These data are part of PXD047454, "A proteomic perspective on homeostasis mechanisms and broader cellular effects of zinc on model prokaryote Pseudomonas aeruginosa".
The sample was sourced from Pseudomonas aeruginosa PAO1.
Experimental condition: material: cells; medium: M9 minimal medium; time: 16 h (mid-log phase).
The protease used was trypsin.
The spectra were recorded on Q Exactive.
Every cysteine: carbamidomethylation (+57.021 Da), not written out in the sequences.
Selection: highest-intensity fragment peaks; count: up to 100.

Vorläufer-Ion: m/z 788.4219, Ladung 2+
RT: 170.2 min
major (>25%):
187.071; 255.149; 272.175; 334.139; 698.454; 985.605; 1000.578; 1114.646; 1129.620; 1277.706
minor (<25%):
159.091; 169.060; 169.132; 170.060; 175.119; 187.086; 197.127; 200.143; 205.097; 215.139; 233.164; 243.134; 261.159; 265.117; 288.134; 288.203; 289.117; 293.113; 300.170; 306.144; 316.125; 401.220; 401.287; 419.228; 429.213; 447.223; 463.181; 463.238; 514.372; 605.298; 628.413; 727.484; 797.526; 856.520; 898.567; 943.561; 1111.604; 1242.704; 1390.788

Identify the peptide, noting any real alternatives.
* EGFIEGSEVNLLLR, 0.99

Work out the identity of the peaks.
| m/z | ion |
|---|---|
| 175.119 | y1 |
| 288.203 | y2 |
| 401.287 | y3 |
| 514.372 | y4 |
| 628.413 | y5 |
| 727.484 | y6 |
| 856.520 | y7 |
| 943.561 | y8 |
| 1000.578 | y9 |
| 1129.620 | y10 |
| 1242.704 | y11 |
| 187.071 | b2 |
| 334.139 | b3 |
| 447.223 | b4 |
| 1111.604 | y10-H2O |
| 169.060 | b2-H2O |
| 316.125 | b3-H2O |
| 429.213 | b4-H2O |
| 306.144 | a3 |
| 419.228 | a4 |
| 205.097 | internal GF |
| 215.139 | internal IE-CO |
| 233.164 | internal FI-CO |
| 243.134 | internal IE |
| 261.159 | internal FI |
Probably co-isolated: WIYESTVPVLTLR/2 at m/z 788.94, with b2 300.170, y6 698.454, y7 797.526, y8 898.567, y9 985.605, y10 1114.646, y11 1277.706, y12 1390.788